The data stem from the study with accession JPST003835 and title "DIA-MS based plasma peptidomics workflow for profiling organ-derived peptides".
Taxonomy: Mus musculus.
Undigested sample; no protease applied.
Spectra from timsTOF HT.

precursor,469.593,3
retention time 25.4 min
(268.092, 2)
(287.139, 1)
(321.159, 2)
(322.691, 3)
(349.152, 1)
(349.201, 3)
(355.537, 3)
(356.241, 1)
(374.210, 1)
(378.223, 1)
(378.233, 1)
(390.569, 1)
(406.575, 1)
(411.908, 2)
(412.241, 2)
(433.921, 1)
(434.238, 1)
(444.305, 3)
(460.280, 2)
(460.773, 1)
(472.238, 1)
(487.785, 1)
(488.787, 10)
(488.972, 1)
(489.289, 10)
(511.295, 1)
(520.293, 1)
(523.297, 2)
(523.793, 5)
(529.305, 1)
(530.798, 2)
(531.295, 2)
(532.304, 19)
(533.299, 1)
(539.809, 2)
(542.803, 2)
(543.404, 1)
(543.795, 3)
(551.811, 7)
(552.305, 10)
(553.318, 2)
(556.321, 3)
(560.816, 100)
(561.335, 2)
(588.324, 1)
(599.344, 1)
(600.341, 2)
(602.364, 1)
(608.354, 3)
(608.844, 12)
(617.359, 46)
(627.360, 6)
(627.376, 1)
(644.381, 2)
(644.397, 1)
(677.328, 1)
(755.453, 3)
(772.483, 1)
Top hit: [Acetyl]-MLGSGFKAERLR [confident, 99%]
Mods: acetylation on the N-terminus; Elemental formula: C61H103N19O17S; Calculated monoisotopic mass: 1405.7500 Da; Cleavages seen: 8 of 11; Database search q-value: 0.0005; Order taken from the database: A8-E9, R10-R12
Peak annotations: 287.139 is b2; 322.691 is y5(2+); 349.152 is GSGF internal; 374.210 is y10(3+); 378.233 is y6-NH3(2+); 411.908 is y11(3+); 412.241 is y11(3+) 13C; 444.305 is y3; 460.280 is y7(2+); 488.787 is y8(2+); 489.289 is y8(2+) 13C; 523.297 is y9-H2O(2+); 523.793 is y9-NH3(2+); 532.304 is y9(2+); 551.811 is y10-H2O(2+); 552.305 is y10-NH3(2+); 556.321 is y4-NH3; 560.816 is y10(2+); 608.354 is y11-H2O(2+); 608.844 is y11-NH3(2+); 617.359 is y11(2+); 627.360 is y5-NH3; 644.381 is y5; 755.453 is y6-NH3; 772.483 is y6